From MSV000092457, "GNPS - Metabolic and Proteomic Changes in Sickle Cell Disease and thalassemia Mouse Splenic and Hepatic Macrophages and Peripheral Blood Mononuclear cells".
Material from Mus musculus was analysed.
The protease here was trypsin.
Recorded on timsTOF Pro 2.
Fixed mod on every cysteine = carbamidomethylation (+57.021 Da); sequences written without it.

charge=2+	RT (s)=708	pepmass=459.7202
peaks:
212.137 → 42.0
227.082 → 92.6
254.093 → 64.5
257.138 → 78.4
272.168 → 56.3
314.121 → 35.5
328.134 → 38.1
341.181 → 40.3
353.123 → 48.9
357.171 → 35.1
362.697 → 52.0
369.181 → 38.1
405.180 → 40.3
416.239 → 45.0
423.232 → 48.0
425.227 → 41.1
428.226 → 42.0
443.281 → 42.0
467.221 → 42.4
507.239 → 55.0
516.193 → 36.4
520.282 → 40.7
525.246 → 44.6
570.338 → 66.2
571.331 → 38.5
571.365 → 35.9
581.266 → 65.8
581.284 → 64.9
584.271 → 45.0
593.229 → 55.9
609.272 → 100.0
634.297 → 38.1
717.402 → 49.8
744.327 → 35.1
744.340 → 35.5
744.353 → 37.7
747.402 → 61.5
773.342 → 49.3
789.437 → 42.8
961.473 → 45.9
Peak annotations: -
Proposed peptides: unknown